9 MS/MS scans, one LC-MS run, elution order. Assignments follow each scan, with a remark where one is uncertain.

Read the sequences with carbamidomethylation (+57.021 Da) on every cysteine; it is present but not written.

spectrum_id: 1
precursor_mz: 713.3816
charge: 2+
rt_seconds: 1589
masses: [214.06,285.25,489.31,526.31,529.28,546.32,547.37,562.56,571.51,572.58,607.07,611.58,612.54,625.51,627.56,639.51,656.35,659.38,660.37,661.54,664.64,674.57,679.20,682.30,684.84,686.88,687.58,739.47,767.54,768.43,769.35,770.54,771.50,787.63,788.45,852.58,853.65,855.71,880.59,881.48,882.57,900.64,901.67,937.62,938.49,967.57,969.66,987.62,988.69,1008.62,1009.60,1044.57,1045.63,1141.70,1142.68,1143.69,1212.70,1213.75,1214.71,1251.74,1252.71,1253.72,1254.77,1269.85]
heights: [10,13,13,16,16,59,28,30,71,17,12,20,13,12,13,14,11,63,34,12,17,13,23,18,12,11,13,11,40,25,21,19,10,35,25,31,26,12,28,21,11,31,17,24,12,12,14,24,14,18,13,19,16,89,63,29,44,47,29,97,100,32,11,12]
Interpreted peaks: no ion series assigned
Match: no reliable match
Measured neutral mass: 1424.749 Da

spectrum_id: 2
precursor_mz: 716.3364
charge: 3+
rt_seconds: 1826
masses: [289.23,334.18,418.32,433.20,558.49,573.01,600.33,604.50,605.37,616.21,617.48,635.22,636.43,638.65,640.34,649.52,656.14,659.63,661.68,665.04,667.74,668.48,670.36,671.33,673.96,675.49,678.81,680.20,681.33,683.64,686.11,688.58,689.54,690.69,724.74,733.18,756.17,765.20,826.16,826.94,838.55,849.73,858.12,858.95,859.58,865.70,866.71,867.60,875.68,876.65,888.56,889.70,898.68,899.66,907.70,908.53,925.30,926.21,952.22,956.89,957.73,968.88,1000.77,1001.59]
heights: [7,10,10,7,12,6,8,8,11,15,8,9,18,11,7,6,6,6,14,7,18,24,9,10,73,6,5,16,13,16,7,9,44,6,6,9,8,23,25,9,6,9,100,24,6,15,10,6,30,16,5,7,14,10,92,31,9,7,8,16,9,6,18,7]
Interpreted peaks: y2 289.23, y3 418.32, y9^2 558.49, y11^2 636.43, y13^2 765.20, y14^2 858.12, y15^2 907.70, y16^3 638.65, y17^2 1000.77, y17^3 667.74, b3 334.18, b12^2 670.36, b7-17 859.58, b12-18^2 or y17-18^3 661.68, y7 or b15^2 865.70
Match: M[Oxidation]SVVWEKGVYSGKM[Oxidation]DENR
Chance of being right: 99%
Precursor mass error: +2.3 ppm
Measured neutral mass: 2145.987 Da

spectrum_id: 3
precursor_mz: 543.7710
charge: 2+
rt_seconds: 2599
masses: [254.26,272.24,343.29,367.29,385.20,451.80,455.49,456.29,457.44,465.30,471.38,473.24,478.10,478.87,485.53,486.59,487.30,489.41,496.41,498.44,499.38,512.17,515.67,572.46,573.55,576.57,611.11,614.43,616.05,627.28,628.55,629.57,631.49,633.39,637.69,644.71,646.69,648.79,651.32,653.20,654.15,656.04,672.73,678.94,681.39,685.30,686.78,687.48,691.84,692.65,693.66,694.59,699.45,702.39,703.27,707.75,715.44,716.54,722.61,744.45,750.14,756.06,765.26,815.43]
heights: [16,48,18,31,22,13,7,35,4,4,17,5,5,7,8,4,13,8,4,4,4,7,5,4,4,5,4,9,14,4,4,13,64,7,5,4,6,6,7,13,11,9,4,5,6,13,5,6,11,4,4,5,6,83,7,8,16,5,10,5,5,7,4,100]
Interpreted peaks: y2 272.24, b11 815.43, y2-18 254.26, a5 343.29
Match: GGQGAGSGSGVPR
Chance of being right: 45%
Runners-up: anything else [55%]
Measured neutral mass: 1085.527 Da

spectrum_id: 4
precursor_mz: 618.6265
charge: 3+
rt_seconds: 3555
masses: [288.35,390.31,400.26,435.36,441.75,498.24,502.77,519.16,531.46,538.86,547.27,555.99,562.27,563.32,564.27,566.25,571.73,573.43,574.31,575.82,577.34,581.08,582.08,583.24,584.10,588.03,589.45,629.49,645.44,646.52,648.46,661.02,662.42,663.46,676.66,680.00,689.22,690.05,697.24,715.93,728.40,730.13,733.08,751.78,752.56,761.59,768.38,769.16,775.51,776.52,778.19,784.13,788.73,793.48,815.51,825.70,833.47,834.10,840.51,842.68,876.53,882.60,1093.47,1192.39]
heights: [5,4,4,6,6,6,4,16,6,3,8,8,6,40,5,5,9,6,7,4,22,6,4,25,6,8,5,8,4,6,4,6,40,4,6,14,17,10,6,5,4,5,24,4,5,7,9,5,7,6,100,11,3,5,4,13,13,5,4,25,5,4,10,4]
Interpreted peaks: y3 435.36, y5 648.46, y6 761.59, y7 876.53, b6 662.42, b10 1093.47, b10^2 547.27, b14^2 784.13, b15^2 840.51, y10-18^2 588.03, b6 M+1 663.46
Match: SIDVSCNDSDLVNFIR
Chance of being right: 90%
Precursor mass error: -2.6 ppm
Measured neutral mass: 1852.858 Da

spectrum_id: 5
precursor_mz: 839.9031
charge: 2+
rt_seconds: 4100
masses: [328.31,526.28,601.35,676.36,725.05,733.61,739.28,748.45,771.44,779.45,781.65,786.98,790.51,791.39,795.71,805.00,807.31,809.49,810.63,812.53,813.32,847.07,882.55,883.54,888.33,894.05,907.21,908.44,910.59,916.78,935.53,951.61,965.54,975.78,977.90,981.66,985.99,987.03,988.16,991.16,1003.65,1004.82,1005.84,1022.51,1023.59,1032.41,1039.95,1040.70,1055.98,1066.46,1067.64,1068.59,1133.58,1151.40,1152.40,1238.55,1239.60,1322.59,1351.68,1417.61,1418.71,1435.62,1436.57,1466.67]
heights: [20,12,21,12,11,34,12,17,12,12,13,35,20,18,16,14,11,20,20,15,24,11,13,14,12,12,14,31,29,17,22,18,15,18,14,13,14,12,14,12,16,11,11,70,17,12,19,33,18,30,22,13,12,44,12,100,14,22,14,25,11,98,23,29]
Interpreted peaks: y5 601.35, y6 748.45, y7 908.44, y8 1022.51, y9 1151.40, y10 1238.55, y11 1351.68, y11^2 676.36, y12 1466.67, y12^2 733.61, y13^2 790.51, b3 328.31, b7 771.44, b11 1322.59, b12 1435.62, b12-18 1417.61, y8 M+1 1023.59, y9 M+1 1152.40, y10 M+1 1239.60, b12-18 M+1 1418.71, b12 M+1 1436.57
Match: VLDLSENCFDEIPK
Chance of being right: 99%
Precursor mass error: -0.2 ppm
Measured neutral mass: 1677.792 Da

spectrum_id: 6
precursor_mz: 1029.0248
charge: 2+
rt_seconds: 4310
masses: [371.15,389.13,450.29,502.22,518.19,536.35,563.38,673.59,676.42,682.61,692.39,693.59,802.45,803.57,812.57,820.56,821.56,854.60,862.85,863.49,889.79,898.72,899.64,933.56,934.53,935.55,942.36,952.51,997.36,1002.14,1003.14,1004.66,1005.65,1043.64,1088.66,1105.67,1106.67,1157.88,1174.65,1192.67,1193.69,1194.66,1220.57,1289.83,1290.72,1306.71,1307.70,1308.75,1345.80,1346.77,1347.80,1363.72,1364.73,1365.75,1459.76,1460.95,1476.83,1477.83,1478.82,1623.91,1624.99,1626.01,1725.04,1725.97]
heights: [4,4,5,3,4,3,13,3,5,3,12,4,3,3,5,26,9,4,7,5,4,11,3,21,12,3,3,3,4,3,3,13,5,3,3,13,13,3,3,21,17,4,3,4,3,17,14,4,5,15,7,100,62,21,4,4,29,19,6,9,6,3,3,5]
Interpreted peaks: y5 563.38, y6 676.42, y17^2 898.72, y12-18 1306.71, b13-18 1363.72, b14-18 1476.83, y12-18 M+1 1307.70, b13-18 M+1 1364.73, b14-18 M+1 1477.83
Match: TCIGVTTVLSM[Oxidation]TTLMIGSR
Chance of being right: 30%
Runners-up: TCIGVTTVLSMTTLM[Oxidation]IGSR [15%]; DYYRTLGLARGASDEEIK [10%]; anything else [45%]
Measured neutral mass: 2056.035 Da

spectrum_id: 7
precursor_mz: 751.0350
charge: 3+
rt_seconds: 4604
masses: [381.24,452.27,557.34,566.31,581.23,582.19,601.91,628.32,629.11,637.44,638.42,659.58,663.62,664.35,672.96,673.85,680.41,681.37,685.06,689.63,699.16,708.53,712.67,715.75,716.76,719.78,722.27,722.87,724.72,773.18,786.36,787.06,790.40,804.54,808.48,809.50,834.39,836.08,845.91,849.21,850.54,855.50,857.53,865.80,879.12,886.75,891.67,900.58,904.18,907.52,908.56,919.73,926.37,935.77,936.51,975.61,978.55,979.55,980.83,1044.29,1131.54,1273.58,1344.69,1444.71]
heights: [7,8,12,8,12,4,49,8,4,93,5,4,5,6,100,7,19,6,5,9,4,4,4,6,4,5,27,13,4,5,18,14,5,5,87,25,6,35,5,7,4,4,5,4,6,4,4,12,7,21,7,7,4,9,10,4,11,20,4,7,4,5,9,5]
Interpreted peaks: y3 381.24, y4 452.27, y5 581.23, y6 680.41, y8 808.48, y9 907.52, y10 978.55, y19^2 975.61, b10 1131.54, b10^2 566.31, b11^2 601.91, b12 1273.58, b12^2 637.44, b13 1344.69, b13^2 672.96, b14^2 722.27, b17^2 836.08, b18^2 900.58, b19^2 935.77, b20^2 979.55, y8-18 790.40, b12-18^2 628.32, b7-18 or b16^2 786.36, y5 M+1 582.19, y6 M+1 681.37, y8 M+1 809.50, y9 M+1 908.56
Match: LTSLNCDPTEAAAVGAVEASFK
Chance of being right: 99%
Precursor mass error: -0.3 ppm
Measured neutral mass: 2250.083 Da

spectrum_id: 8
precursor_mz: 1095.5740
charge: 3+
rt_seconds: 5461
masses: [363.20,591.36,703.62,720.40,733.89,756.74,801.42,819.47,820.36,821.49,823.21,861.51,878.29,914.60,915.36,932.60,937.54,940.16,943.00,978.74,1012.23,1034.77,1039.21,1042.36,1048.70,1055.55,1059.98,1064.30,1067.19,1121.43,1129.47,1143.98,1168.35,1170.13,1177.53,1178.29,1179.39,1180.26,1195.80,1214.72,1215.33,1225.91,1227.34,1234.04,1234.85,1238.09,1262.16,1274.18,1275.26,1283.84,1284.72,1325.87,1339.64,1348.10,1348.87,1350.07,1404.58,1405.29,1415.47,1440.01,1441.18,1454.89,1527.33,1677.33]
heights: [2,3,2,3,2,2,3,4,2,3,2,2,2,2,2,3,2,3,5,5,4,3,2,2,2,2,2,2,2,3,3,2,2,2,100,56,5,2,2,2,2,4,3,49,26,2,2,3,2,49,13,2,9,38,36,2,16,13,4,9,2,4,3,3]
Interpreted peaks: y19^2 1034.77, y22^2 1177.53, y23^2 1234.04, y25^2 1348.10, y26^2 1404.58, y27^2 1440.01, b6 591.36, b7 720.40, b8 819.47, b9 932.60, y24-18^2 1274.18, y25-17^2 1339.64, b8-18 801.42, b8 M+1 820.36
Match: AYGDALEVIPSTLAENAGLNPISTVTELRNR
Chance of being right: 90%
Precursor mass error: -1.4 ppm
Measured neutral mass: 3283.700 Da

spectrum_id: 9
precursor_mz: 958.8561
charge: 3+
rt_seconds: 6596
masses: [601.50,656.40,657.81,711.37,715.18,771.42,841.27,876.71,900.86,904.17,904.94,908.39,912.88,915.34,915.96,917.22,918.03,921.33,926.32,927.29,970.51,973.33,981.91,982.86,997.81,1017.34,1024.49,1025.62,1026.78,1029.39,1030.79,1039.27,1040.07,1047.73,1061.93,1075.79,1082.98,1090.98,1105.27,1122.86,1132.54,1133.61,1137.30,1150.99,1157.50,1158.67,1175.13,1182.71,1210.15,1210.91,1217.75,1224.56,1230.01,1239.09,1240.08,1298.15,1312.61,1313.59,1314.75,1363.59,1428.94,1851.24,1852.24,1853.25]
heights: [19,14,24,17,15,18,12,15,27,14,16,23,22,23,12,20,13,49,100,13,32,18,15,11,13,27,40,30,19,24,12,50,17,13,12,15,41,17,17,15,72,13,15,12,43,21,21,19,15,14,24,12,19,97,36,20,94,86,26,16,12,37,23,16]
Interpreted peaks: y8 1029.39, y9 1157.50, y11 1313.59, y13^2 771.42, y16^2 926.32, y18^2 1039.27, y19^2 1082.98, y20^2 1132.54, y22^2 1210.15, y23^2 1239.09, y24^2 1312.61, b7 711.37, b10 1024.49, b10 M+1 1025.62, y9 M+1 1158.67, y11 M+1 1314.75
Match: NHFGGVVSLIPIVLDGVKEWLSHTEK
Chance of being right: 99%
Precursor mass error: +0.9 ppm
Measured neutral mass: 2873.546 Da

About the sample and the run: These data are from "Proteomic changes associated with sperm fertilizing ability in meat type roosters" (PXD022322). Organism of origin: Gallus gallus. The protease here was trypsin. Instrument: LTQ Orbitrap Velos. Fragment tolerance: 0.5 m/z.